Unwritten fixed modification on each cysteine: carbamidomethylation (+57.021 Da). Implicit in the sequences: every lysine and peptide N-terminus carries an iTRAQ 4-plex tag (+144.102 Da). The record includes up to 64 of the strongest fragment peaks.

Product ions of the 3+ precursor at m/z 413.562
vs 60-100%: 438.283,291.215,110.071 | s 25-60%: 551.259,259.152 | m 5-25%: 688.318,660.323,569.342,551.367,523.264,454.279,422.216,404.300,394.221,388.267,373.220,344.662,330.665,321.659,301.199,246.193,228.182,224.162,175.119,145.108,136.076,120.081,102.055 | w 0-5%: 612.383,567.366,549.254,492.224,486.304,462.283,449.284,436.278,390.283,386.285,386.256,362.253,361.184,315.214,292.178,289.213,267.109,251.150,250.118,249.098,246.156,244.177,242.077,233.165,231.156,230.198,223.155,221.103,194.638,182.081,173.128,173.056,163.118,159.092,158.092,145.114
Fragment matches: y(1) +K 291.215, y(2) +F 438.283, y(3) +L 551.367, b(1) +N 259.152, b(2) +Y 422.216, b(3) +E 551.259, b(4) +H 688.318, b(4)++ 344.662, a(1) 231.156, a(2) 394.221, a(3) 523.264, a(4) 660.323, internal HL-CO 223.155, internal EH-H2O 249.098, internal HL 251.150, internal EH 267.109, imm. E 102.055, imm. H 110.071, imm. F 120.081, imm. Y 136.076, cleaved tag 145.108
Call: NYEHLFK (confidence 0.99)
Modified residues: only the fixed ones | Monoisotopic mass: 1237.6699 Da | Backbone bonds with an ion: 6 of 6 | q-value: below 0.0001 | Neutral mass: 1237.664 Da

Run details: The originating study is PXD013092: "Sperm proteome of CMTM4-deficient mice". The origin of the sample is Mus musculus. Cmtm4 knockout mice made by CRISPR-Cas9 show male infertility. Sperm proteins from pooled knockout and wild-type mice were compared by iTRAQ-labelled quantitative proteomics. Conditions of this sample: material: sperm; itraq mix: Cmtm4 knockout and wild type. The digesting enzyme was trypsin. Instrument used: Q Exactive.